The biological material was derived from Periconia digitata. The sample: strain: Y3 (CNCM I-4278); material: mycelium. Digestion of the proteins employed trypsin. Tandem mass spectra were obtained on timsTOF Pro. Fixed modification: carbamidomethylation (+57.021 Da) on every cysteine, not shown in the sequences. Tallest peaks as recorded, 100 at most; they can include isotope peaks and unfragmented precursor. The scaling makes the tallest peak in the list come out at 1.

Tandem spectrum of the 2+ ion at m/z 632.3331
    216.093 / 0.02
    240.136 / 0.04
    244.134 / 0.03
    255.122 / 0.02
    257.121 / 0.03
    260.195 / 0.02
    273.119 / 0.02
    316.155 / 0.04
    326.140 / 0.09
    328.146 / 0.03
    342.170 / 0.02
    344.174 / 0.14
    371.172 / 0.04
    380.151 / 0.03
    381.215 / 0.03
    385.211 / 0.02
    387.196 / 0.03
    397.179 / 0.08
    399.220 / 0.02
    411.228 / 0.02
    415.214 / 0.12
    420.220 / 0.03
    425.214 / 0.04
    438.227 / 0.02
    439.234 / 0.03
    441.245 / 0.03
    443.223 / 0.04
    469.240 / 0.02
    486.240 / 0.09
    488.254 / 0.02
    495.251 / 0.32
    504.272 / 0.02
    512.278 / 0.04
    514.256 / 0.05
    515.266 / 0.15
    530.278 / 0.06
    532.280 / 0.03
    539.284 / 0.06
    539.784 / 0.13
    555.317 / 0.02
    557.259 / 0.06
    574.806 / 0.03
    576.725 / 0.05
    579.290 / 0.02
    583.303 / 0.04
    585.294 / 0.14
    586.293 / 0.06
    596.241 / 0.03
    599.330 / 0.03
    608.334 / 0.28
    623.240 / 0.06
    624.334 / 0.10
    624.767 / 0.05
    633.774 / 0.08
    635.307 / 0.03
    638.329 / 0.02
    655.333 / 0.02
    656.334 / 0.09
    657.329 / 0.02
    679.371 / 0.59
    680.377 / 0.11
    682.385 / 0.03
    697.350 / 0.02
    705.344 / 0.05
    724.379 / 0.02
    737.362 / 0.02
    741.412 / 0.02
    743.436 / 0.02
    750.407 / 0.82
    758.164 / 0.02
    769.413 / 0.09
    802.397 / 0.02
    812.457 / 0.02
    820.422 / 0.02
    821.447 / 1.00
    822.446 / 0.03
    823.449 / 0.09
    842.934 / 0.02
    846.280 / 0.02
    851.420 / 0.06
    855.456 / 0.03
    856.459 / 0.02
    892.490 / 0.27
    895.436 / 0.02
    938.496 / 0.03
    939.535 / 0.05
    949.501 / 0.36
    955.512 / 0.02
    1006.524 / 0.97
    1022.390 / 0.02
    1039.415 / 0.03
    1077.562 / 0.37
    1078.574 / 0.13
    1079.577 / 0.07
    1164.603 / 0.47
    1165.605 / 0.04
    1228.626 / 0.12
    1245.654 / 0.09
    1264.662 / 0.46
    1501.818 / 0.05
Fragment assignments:
381.22: y3 +AYK
438.23: y4 +G
495.25: y5 +G
608.33: y6 +I
679.37: y7 +A
750.41: y8 +A
821.45: y9 +A
411.23: y9(2+)
892.49: y10 +A
949.50: y11 +G
1006.52: y12 +G
1077.56: y13 +A
539.28: y13(2+)
1164.60: y14 +S
443.22: b6
514.26: b7 +A
585.29: b8 +A
656.33: b9 +A
769.41: b10 +I
420.22: y4-18
240.14: b3-18
425.21: b6-18
638.33: b9-18
257.12: internal AGGA
273.12: internal SAGG
586.29: b8 isotope
680.38: y7 isotope
822.45: y9 isotope
1078.57: y13 isotope
1079.58: y13 2nd isotope
1165.61: y14 isotope
Candidates:
  VSAGGAAAAIGGAYK (99%)
PTMs: none; Molecular formula: C55H90N16O18; Error: -8.1 ppm; Bond coverage: 12 of 14; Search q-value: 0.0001; Protein's organism: Periconia digitata; Observed mass: 1262.652 Da; Peptide ends: one end was not made by the enzyme; Stretches of unproven order: A13-K15